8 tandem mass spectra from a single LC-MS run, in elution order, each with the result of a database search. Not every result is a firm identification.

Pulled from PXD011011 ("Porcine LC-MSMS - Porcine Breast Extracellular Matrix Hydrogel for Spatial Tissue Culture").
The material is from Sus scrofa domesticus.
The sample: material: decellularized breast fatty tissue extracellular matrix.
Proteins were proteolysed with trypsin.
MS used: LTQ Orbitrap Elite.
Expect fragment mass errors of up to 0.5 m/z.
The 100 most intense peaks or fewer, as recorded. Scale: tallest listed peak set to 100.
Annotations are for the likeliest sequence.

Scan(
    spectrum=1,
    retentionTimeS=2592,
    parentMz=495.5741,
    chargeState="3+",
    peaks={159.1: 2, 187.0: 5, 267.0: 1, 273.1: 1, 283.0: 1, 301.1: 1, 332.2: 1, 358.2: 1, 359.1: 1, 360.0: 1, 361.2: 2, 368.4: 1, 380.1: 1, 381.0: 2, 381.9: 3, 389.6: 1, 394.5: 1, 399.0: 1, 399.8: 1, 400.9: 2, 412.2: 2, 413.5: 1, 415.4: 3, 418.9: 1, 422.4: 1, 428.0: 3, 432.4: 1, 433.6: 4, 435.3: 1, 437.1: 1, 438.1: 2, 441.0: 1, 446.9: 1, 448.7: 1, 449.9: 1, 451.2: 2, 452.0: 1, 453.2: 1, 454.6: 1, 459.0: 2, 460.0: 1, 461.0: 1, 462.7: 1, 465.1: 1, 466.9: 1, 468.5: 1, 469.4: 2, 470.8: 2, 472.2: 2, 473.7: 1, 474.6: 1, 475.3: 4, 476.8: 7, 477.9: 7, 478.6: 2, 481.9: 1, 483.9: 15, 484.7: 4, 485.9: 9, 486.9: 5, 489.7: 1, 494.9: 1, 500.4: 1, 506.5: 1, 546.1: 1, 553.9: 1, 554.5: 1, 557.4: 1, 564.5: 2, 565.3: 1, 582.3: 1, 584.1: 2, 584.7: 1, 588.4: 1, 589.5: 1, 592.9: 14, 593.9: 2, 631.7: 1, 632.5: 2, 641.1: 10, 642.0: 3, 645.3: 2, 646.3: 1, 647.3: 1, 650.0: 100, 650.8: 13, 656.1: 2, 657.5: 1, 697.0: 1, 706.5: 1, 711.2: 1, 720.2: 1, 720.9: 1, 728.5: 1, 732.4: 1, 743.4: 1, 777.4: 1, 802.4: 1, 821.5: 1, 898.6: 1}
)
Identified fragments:
ion	m/z
y4	475.3
y8(2+)	415.4
y11(2+) +KP[+15.9949]G	564.5
y12(2+) +G	592.9
y13(2+) +N	650.0
y13(3+)	433.6
b2 +GE	187.0
b5 +NGK	485.9
y13-H2O(2+) or y13-NH3(2+)	641.1
Sequence: GENGKP[+15.9949]GPSGLNGER - likely, 70%; other - unlikely, 30%
Observed mass: 1483.700 Da

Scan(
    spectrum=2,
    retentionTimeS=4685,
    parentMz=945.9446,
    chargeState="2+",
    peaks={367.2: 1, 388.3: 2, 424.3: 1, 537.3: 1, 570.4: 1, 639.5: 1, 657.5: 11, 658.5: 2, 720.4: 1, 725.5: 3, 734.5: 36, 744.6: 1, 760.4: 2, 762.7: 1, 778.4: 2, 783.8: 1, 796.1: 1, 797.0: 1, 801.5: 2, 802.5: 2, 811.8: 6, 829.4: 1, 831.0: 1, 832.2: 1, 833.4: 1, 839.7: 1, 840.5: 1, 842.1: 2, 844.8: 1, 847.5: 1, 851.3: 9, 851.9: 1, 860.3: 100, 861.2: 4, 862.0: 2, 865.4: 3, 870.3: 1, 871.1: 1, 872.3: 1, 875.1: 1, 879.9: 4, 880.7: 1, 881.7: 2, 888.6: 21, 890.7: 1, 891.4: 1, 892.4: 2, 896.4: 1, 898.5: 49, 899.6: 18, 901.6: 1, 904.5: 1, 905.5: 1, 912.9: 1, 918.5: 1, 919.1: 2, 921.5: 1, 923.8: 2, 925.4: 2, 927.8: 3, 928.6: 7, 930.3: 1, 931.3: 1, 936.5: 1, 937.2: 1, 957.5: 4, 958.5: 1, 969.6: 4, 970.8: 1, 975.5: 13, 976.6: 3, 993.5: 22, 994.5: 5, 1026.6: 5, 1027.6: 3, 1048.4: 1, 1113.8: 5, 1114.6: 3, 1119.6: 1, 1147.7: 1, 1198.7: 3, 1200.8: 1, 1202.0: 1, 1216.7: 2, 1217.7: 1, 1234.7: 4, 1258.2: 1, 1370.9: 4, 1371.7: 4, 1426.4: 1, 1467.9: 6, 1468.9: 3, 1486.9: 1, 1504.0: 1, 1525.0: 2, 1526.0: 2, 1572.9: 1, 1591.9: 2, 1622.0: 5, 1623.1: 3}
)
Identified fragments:
ion	m/z
y4	388.3
y7 +P[+15.9949]GV	657.5
y10 +PGS	898.5
y11 +A	969.6
y12 +G	1026.6
y13 +S	1113.8
y16 +P[+15.9949]GS	1370.9
y17 +P	1467.9
y17(2+)	734.5
y19 +PG	1622.0
y20(2+) +P	860.3
y21(2+) +G	888.6
b10	865.4
b12 +GA	993.5
b15 +PGS	1234.7
y10-NH3	881.7
y17-H2O(2+)	725.5
y20-H2O(2+)	851.3
b9-H2O	760.4
b12-H2O	975.5
b15-H2O	1216.7
y7 isotope	658.5
y10 isotope	899.6
y11 isotope	970.8
b12-H2O isotope	976.6
b12 isotope	994.5
y12 isotope	1027.6
y13 isotope	1114.6
b15-H2O isotope	1217.7
y17 isotope	1468.9
y19 isotope	1623.1
Sequence: DGPPGPP[+15.9949]GSSGAPGSP[+15.9949]GVSGPK - likely, 65%; other - unlikely, 35%
Observed mass: 1889.875 Da

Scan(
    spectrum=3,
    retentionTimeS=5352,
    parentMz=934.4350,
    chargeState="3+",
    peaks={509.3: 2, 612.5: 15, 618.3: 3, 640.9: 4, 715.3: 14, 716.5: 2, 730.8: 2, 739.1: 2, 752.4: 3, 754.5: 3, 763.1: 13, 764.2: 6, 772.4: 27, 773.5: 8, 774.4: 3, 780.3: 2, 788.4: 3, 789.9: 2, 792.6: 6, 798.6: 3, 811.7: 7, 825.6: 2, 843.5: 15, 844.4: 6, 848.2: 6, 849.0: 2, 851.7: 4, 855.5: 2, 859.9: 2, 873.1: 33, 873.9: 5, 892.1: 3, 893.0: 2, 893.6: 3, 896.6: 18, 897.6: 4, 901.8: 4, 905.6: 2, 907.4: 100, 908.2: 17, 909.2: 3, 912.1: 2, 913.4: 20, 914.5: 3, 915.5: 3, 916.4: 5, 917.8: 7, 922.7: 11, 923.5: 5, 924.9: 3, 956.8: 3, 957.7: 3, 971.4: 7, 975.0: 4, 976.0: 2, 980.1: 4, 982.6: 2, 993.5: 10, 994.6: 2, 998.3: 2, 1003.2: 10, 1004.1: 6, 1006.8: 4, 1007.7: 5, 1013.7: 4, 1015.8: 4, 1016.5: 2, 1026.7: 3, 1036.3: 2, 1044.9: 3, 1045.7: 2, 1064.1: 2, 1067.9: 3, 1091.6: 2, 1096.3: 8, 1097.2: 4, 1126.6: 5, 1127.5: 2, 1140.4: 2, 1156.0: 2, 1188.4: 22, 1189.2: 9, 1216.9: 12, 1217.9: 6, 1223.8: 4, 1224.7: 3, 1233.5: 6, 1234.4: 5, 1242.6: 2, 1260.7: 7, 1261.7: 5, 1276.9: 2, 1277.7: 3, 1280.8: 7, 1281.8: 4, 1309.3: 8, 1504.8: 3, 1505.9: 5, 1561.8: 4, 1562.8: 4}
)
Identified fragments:
ion	m/z
y6	618.3
y7 +P	715.3
y8 +G	772.4
y9 +A	843.5
y11 +GL	1013.7
y12 +P[+15.9949]	1126.6
y13 +P	1223.8
y13(2+)	612.5
y14 +G	1280.8
y16(2+) +P[+15.9949]M	763.1
y19(2+) +PP[+15.9949]G	896.6
y21(2+) +RG	1003.2
y23(2+) +GE	1096.3
y25(2+) +PS	1188.4
y26(2+) +G	1216.9
y28(3+) +PS	873.1
b14	1277.7
b11-NH3	993.5
y7 isotope	716.5
y8 isotope	773.5
y9 isotope	844.4
b11-NH3 isotope	994.6
y12 isotope	1127.5
y13 isotope	1224.7
y14 isotope	1281.8
Sequence: QGPSGPSGERGPP[+15.9949]GP[+15.9949]MGPP[+15.9949]GLAGPP[+15.9949]GESGR - possible, 45%; QGPSGPSGERGPP[+15.9949]GPM[+15.9949]GPP[+15.9949]GLAGPP[+15.9949]GESGR - unlikely, 25%; other - unlikely, 30%
The fragments leave the site open.
Observed mass: 2800.283 Da

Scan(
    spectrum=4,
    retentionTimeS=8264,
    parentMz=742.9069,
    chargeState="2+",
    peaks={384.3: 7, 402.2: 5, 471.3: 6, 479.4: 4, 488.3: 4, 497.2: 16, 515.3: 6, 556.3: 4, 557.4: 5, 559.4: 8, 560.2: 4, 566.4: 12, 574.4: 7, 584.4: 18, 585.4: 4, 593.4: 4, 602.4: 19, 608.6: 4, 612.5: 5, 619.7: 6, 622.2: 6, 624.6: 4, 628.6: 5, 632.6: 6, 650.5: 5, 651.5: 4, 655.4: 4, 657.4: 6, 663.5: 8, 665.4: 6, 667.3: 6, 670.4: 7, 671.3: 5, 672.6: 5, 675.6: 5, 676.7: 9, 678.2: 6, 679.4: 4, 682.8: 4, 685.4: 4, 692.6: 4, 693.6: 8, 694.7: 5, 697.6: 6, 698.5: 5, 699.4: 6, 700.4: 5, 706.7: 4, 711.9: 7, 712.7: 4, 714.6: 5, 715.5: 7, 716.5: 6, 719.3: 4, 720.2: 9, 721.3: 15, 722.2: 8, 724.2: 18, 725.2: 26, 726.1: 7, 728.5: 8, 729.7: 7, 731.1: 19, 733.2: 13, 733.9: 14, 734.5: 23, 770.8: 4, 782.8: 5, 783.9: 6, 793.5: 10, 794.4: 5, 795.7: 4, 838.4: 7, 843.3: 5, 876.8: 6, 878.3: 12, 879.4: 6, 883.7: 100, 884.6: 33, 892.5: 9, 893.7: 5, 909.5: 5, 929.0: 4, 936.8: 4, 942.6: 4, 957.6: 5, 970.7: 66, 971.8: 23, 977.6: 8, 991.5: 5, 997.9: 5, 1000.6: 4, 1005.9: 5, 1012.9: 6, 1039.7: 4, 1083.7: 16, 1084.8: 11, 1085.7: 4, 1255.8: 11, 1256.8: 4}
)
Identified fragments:
ion	m/z
y4	488.3
y6 +LA	672.6
y9 +PGG	883.7
y10 +S	970.7
y11 +L	1083.7
b5	402.2
b6 +L	515.3
b7 +S	602.4
b8 +P	699.4
b5-H2O	384.3
b6-H2O	497.2
b7-H2O	584.4
a7	574.4
p-H2O(2+)	733.9
b7-H2O isotope	585.4
y9 isotope	884.6
y10 isotope	971.8
y11 isotope	1084.8
Sequence: GSEGALSPGGLASLLR - confident, 99%
PTMs: none | Mass error: -0.1 ppm | Observed mass: 1483.799 Da

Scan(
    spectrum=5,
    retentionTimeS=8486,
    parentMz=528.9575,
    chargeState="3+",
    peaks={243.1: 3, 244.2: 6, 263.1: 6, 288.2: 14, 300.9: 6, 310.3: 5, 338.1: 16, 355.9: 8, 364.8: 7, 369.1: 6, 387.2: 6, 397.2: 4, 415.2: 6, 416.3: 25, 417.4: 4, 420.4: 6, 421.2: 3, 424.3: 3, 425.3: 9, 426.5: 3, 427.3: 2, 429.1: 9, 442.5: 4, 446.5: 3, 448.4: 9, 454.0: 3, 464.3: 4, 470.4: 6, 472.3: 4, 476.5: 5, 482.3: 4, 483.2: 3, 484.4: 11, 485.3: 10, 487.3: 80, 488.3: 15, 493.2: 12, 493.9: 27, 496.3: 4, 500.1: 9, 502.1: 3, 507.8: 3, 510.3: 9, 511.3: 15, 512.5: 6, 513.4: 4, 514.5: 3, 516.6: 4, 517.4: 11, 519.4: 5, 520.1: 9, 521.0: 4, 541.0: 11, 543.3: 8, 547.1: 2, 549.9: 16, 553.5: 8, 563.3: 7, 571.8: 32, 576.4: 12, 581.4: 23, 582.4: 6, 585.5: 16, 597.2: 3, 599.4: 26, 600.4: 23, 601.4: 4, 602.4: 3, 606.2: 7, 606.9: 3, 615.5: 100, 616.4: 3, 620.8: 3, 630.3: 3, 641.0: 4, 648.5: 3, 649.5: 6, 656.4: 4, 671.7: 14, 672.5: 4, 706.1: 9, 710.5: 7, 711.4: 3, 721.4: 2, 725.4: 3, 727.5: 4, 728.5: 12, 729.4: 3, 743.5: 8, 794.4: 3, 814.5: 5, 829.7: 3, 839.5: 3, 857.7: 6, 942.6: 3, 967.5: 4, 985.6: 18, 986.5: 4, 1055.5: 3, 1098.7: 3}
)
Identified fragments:
ion	m/z
y2 +LR	288.2
y3 +Q	416.3
y4 +A	487.3
y5 +L	600.4
y8(2+) +EEQ	493.9
y9(2+) +V	543.3
y10(2+) +G	571.8
y11(2+) +S	615.5
y12(2+) +I	671.7
b2 +EL	243.1
b6	599.4
b9 +EEQ	985.6
b9(2+)	493.2
b10 +L	1098.7
b10(2+)	549.9
b11(2+) +A	585.5
b13(2+) +QL	706.1
b4-H2O	425.3
b5-H2O	482.3
b6-H2O	581.4
b9-H2O(2+)	484.4
b10-H2O(2+)	541.0
b11-H2O(2+)	576.4
b8(2+) or y7(2+)	429.1
y3 isotope	417.4
y4 isotope	488.3
y5 isotope	601.4
Sequence: ELISGVEEQLAQLR - confident, 99%
PTMs: none | Mass error: -0.8 ppm | Observed mass: 1583.851 Da

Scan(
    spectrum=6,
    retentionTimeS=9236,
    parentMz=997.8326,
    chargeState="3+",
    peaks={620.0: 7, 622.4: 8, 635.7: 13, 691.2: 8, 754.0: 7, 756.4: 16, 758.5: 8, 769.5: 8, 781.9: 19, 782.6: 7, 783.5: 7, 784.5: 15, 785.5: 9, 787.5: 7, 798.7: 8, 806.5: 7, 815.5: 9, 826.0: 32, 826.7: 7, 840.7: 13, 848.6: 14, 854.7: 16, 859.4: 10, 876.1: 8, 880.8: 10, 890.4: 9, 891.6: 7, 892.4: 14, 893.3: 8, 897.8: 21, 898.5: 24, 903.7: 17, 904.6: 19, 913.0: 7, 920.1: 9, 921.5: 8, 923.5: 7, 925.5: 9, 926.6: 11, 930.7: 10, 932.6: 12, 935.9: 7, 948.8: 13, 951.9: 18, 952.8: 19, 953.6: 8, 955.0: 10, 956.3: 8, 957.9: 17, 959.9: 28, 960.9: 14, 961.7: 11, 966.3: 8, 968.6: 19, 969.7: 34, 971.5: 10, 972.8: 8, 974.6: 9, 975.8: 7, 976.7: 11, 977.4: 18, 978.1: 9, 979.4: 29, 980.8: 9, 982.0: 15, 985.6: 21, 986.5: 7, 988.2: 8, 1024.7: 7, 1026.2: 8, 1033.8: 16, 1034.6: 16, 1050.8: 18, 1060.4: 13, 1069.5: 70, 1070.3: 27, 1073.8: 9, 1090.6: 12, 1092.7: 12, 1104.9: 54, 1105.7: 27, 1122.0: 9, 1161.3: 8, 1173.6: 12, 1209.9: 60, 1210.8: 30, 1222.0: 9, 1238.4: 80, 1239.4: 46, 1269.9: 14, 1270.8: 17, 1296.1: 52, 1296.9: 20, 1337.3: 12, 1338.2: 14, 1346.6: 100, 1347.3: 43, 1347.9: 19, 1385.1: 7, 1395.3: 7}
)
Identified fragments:
ion	m/z
y7	859.4
y8 +D	974.6
y14(2+)	784.5
y15(2+) +Q	848.6
y18(2+) +ELQ	1033.8
y19(2+) +A	1069.5
y20(2+) +A	1104.9
y21(2+) +I	1161.3
y22(2+) +P	1209.9
y23(2+) +G	1238.4
y23(3+)	826.0
y24(2+) +N[+0.9840]	1296.1
y25(2+) +T	1346.6
b9	925.5
y18-H2O(2+)	1024.7
y8 isotope	975.8
Sequence: LWTN[+0.9840]GPIAAELQQGLQPVVDHATC[+57.0215]SQR with an M+1 precursor - unlikely, 35%; LWTNGPIAAELQQGLQ[+0.9840]PVVDHATC[+57.0215]SQR with an M+1 precursor - unlikely, 20%; LWTNGPIAAELQ[+0.9840]QGLQPVVDHATC[+57.0215]SQR with an M+1 precursor - unlikely, 15%; LWTNGPIAAELQQ[+0.9840]GLQPVVDHATC[+57.0215]SQR with an M+1 precursor - unlikely, 15%; other - unlikely, 15%
Observed mass: 2990.476 Da (M+1 peak)

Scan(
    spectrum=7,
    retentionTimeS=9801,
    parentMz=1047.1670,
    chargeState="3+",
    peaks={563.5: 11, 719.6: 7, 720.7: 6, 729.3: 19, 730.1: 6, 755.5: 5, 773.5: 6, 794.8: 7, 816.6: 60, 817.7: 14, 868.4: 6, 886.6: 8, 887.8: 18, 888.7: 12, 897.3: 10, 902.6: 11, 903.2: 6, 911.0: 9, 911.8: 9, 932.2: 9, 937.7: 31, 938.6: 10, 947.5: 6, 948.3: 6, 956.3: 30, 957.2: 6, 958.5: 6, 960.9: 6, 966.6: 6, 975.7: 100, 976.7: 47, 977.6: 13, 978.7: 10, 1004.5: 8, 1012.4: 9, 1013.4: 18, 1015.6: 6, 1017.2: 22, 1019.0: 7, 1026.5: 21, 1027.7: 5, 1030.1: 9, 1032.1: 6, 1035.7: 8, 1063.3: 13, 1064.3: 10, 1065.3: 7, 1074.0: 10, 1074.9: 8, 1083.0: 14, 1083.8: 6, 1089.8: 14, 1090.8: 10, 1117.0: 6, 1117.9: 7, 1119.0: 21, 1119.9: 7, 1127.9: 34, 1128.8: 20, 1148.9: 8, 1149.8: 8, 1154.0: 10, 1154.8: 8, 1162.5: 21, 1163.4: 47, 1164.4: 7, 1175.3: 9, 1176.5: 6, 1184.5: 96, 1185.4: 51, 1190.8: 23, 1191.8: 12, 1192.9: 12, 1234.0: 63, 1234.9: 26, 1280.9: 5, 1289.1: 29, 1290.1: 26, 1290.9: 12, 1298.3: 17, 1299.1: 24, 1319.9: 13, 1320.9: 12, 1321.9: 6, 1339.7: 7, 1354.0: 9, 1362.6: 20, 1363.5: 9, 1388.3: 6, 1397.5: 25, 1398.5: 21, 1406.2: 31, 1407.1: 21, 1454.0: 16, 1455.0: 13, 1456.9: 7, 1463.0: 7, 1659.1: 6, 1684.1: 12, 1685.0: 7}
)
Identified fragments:
ion	m/z
y5	563.5
y7 +GV	719.6
y8 +P	816.6
y10 +LC[+57.0215]	1089.8
y11 +T	1190.8
y12 +E	1319.9
y13 +H	1456.9
y13(2+)	729.3
y14(2+) +M	794.8
y16(2+) +DA	887.8
y17(2+) +H	956.3
y19(2+) +TL	1063.3
y20(2+) +E	1127.9
y21(2+) +L	1184.5
y22(2+) +V	1234.0
y24(2+) +EQ	1362.6
y25(3+) +S	937.7
b7	773.5
b8 +L	886.6
b9 +E	1015.6
b15	1684.1
b16(2+) +H	911.0
b19(2+) +ETL	1083.0
b25(2+)	1397.5
b7-H2O	755.5
b18-H2O(2+)	1017.2
b25-H2O(2+)	1388.3
y8 isotope	817.7
y10 isotope	1090.8
y11 isotope	1191.8
y12 isotope	1320.9
b15 isotope	1685.0
Sequence: SELSEQVLETLHDAMHETLC[+57.0215]PGVTDISK - confident, 99%
PTMs: carbamidomethylation on C20 | Mass error: -1.8 ppm | Observed mass: 3138.479 Da

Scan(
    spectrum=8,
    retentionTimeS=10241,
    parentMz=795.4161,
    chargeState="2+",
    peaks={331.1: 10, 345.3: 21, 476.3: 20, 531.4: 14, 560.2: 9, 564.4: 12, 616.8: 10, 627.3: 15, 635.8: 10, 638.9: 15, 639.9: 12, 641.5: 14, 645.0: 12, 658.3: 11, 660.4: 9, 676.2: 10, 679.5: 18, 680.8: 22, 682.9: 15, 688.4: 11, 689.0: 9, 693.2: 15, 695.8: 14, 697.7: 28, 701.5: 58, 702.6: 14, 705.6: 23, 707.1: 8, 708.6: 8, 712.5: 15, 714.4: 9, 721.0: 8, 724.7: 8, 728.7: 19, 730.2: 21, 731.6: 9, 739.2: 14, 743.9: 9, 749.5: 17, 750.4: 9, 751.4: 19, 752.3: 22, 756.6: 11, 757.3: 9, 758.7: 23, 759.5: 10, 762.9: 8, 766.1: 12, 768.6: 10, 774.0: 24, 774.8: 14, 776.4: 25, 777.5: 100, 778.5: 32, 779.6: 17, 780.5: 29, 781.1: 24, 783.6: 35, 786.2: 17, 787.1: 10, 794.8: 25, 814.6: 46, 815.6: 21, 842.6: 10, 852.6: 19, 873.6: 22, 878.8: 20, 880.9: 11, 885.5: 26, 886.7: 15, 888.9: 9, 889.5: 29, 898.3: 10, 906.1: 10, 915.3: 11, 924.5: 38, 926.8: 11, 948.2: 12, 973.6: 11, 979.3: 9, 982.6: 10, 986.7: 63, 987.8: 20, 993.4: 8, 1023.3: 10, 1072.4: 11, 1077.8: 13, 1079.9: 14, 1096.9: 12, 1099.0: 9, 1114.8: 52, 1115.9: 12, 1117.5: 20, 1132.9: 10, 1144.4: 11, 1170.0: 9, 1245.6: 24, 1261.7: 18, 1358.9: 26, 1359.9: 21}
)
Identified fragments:
ion	m/z
y3 +LGR	345.3
y6 +NEI	701.5
y7 +I	814.6
y8 +A	885.5
y9 +T	986.7
y10 +Q	1114.8
y11 +F	1261.7
b4	476.3
b6 +QT	705.6
b7 +A	776.4
b8 +I	889.5
b11 +NEI	1245.6
b12 +L	1358.9
b6-NH3	688.4
y6 isotope	702.6
y7 isotope	815.6
y8 isotope	886.7
y9 isotope	987.8
y10 isotope	1115.9
b12 isotope	1359.9
Sequence: NVN[+0.9840]FQTAINEILGR - possible, 55%; N[+0.9840]VNFQTAINEILGR - possible, 40%
The fragments leave the site open.
Observed mass: 1588.818 Da